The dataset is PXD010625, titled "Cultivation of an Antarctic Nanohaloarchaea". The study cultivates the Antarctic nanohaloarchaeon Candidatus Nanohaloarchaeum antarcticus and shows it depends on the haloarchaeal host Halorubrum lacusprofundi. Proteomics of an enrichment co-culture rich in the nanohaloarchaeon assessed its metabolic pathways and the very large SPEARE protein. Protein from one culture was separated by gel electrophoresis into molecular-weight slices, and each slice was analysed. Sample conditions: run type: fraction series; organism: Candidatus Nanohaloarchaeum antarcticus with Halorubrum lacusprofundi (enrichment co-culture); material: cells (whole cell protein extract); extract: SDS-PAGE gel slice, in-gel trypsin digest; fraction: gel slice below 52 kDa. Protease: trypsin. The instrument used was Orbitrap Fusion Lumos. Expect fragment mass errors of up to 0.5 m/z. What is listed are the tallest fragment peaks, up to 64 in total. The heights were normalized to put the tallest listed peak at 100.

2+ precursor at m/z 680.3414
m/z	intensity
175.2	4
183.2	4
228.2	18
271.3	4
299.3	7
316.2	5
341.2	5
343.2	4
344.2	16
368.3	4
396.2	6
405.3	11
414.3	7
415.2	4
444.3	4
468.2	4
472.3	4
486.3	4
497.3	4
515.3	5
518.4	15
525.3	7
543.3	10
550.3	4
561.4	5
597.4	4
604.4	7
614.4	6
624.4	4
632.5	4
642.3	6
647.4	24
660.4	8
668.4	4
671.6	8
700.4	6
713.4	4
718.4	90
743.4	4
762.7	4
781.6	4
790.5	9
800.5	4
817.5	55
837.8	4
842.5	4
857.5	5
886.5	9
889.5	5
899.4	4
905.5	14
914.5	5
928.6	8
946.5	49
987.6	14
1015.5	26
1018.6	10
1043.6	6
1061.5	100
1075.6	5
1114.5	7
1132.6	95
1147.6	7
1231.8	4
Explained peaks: y1 (175.2), b3 (228.2), a4 (271.3), b4 (299.3), b5-H2O (396.2), y3 (405.3), b5 (414.3), a6 (515.3), y4 (518.4), b6-H2O (525.3), b6 (543.3), a7 (614.4), b7-H2O (624.4), b7 (642.3), y5 (647.4), y6-H2O (700.4), b8 (713.4), y6 (718.4), y7-NH3 (800.5), y7 (817.5), b9 (842.5), y8-H2O (928.6), y8 (946.5), y9-H2O (1043.6), y9 (1061.5), y10-H2O (1114.5), y10 (1132.6), y11 (1231.8)
Rank 1: AGVADEVAEITER
P(correct): 0.99
Modified residues: none; Molecular formula: C56H94N16O23; Calculated mass: 1358.6678 Da; Explained intensity: 71%; Backbone bonds with an ion: 10 of 12; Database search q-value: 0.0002; Residues the ladder does not order: A1-G2, T11-E12